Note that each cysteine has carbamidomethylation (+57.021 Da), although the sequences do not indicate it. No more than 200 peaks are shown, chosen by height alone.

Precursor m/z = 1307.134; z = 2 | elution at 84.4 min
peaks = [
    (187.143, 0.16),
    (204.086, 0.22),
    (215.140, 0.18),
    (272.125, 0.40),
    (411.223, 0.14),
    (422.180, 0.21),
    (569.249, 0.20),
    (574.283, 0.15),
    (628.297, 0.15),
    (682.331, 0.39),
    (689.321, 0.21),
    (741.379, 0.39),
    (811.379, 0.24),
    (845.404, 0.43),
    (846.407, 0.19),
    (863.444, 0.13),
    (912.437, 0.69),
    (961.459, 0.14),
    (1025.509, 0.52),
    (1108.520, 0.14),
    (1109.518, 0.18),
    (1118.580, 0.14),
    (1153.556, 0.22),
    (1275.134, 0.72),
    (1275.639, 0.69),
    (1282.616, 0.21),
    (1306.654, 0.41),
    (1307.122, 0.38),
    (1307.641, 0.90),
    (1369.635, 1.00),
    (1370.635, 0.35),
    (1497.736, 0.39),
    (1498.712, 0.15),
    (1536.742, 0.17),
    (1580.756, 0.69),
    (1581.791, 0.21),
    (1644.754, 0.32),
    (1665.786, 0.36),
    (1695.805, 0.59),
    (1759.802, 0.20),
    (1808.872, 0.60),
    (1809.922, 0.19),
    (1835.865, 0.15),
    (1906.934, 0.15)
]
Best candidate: GVDLDQLLDM[Oxidation]KSEQLTELFSCR
Match confidence: near certain
Modified residues: oxidation on M10 | Monoisotopic mass: 2612.2462 Da | Share of listed intensity explained: 56% | Bonds covered: 15 of 21 | Protein match: 40S ribosomal protein S15 (DPMN_107047, A0A9D4QKN1) | Residues: 19-40 | Residues whose order the peaks leave open: G1-D3, L4-Q6, S20-R22
Assignments:
y3 422.180
y4 569.249
y5 682.331
y6 811.379
y7 912.437
y8 1025.509
y9 1153.556
y10 1282.616
y11 1369.635
y12 1497.736
y13 1644.754
y14 1759.802
b3 272.125
b6 628.297
b7 741.379
y14-CH4SO 1695.805
p-CH4SO(2+) 1275.134
int(LT-CO) 187.143
int(LT) 215.140
p-CH4SO(2+) M+1 1275.639
y11 M+1 1370.635

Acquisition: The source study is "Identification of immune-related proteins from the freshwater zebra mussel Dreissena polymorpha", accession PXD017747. In terms of species, the sample is from Dreissena polymorpha. Protease for the digest: trypsin. Acquisition instrument: Q Exactive HF.